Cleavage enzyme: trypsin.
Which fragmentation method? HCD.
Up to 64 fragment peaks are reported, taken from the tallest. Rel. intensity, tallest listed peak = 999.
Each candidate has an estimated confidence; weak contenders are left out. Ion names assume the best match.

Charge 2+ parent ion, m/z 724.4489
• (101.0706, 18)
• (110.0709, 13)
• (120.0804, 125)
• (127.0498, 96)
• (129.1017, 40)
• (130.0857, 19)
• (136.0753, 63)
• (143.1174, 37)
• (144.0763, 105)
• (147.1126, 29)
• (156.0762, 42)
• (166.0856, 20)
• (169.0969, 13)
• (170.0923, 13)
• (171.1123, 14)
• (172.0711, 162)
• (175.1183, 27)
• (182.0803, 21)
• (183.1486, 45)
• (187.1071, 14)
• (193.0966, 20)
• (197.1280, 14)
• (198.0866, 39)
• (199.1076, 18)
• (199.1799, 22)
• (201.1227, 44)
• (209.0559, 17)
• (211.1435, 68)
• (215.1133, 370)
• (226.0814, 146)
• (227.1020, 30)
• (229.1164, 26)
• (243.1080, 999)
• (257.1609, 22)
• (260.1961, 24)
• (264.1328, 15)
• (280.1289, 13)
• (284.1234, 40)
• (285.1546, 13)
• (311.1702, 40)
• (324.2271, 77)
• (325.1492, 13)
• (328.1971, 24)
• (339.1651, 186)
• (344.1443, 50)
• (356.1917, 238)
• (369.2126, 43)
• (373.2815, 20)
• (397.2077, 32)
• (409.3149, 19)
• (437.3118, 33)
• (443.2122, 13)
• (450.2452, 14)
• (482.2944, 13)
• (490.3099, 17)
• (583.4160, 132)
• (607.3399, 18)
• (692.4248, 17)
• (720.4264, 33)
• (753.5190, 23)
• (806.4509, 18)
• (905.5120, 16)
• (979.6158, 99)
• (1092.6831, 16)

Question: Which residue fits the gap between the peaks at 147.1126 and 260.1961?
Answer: With a residue mass of 113.0841, leucine or isoleucine (L/I) matches the gap of 113.0835.

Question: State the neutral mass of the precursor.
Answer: Neutral mass = 2 × (m/z − 1.00728) = 1446.883 Da.

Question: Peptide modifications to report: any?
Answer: Yes. Mods: carbamidomethylation on the N-terminus.

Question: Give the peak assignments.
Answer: 129.1017 = y1-H2O+, 130.0857 = y1-NH3+, 143.1174 = internal GI-CO, 144.0763 = a1+, 147.1126 = y1+, 171.1123 = internal GI, 172.0711 = b1+, 183.1486 = internal LP-CO, 199.1076 = internal PE-CO, 211.1435 = internal LP, 215.1133 = a2+, 226.0814 = b2-NH3+, 227.1020 = internal PE, 243.1080 = b2+, 260.1961 = y2+, 284.1234 = internal PEG, 324.2271 = internal LLP, 328.1971 = a3+, 339.1651 = b3-NH3+, 356.1917 = b3+, 373.2815 = y3+, 397.2077 = internal LPEG, 437.3118 = internal IPLL, 490.3099 = y9++, 583.4160 = y5+, 607.3399 = internal PEGIPL, 753.5190 = y7+, 979.6158 = y9+

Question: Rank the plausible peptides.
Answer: {"(+57.02)-NALLPEGIPLLLK": 0.85}